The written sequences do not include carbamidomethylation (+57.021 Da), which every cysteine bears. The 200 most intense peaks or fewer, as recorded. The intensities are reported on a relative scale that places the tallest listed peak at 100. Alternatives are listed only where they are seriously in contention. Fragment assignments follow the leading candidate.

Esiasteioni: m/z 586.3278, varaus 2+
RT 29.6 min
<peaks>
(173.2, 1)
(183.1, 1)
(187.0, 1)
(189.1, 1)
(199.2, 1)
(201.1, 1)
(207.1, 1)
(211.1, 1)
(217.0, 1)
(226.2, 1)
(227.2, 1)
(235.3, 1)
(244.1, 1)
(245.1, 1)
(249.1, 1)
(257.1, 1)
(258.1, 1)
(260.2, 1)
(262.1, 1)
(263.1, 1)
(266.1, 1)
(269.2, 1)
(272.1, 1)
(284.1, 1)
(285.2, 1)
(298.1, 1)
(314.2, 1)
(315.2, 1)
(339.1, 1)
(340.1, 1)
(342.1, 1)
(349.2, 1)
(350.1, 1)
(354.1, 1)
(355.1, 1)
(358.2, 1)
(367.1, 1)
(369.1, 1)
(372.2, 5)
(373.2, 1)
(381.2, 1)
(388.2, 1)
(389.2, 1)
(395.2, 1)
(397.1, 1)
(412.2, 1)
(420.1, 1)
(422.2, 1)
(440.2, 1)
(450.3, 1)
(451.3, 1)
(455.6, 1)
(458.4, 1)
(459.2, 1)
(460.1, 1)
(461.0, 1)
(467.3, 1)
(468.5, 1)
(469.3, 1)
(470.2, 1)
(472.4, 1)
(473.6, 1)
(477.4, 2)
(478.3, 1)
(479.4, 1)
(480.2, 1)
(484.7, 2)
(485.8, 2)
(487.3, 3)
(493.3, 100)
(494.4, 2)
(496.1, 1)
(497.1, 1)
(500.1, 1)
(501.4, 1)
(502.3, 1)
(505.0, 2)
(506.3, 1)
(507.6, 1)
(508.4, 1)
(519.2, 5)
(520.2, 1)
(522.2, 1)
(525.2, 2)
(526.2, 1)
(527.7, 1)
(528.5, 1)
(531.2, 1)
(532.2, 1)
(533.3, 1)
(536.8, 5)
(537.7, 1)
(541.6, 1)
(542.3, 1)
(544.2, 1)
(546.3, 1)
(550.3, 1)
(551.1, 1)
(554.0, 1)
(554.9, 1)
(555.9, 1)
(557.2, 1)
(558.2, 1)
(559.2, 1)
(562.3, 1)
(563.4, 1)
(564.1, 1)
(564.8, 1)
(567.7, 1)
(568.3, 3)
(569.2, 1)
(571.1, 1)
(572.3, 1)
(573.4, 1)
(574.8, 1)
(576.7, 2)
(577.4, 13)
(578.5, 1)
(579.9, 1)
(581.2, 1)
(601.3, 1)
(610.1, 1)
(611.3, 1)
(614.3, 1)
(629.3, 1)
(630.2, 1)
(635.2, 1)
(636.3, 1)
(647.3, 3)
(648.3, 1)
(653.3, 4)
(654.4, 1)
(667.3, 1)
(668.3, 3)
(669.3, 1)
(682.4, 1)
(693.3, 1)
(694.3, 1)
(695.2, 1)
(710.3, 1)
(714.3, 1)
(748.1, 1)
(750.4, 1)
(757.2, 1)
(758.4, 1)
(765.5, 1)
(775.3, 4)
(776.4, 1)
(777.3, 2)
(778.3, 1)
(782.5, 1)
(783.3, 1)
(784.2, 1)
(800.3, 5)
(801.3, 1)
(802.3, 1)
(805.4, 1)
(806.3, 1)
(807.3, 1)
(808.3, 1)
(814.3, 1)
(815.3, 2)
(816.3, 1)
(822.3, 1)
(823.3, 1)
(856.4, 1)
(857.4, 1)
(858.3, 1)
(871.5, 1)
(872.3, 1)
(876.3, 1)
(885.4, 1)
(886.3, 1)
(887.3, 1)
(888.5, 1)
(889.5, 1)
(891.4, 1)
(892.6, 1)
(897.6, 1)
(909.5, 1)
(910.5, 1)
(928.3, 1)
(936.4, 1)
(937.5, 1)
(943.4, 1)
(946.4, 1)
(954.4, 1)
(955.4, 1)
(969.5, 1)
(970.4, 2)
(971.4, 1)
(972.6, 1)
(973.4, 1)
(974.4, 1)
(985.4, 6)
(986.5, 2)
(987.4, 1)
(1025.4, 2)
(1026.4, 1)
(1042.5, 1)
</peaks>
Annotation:
372.2  y3 +PQK
519.2  y4 +F
647.3  y5 +Q
775.3  y6 +Q
985.4  y8 +PL
493.3  y8++
536.8  y9++ +S
653.3  b6
800.3  b7 +F
577.4  precursor-H2O++
373.2  y3 13C
520.2  y4 13C
648.3  y5 13C
654.4  b6 13C
776.4  y6 13C
801.3  b7 13C
986.5  y8 13C
Top hit: VSPLQQFPQK - firm
Chemical formula: C54H86N14O15; Mass error: +1.1 ppm; Explained intensity: 61%; Cleavages seen: 6 of 9; Neutral mass: 1170.641 Da; Order not shown by the fragments: P3-L4, P8-K10

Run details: Conditions of this sample: run type: standard; material: synthetic tryptic peptide pool. Note that the data were acquired on Orbitrap Fusion ETD with CID fragmentation. Expect fragment mass errors of up to 0.5 m/z. The sample consists of synthetic peptides.